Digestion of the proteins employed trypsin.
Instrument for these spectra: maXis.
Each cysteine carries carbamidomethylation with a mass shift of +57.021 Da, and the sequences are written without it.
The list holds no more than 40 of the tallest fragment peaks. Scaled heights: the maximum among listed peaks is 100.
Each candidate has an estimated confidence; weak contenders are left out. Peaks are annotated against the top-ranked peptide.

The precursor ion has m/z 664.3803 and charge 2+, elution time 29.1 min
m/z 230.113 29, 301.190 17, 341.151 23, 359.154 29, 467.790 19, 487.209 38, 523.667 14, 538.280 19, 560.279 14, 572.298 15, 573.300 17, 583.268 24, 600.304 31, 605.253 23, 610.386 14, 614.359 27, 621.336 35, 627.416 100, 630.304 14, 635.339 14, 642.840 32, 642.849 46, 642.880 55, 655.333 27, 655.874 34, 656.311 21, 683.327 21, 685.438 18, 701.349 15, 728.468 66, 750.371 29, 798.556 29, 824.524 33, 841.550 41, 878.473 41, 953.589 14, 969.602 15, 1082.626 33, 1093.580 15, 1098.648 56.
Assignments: y5 (627.416), y6 (728.468), y9 (1098.648), y7 (841.550), b4 (487.209), p-NH3++ (655.874), y7-NH3 (824.524), b5 (600.304), b2 (230.113), b3 (359.154), b5-NH3 (583.268), b3-H2O (341.151), b6-H2O (683.327), y2-NH3 (301.190), a5 (572.298), y8 (969.602), b6 (701.349), y5-NH3 (610.386)
Best match: TQEQLTPLVK(carb)K
Certainty: favoured
Alternative assignments: TQEQLTPLVKK(carb) [outside chance]
The fragments leave the site open.
Measured neutral mass: 1326.746 Da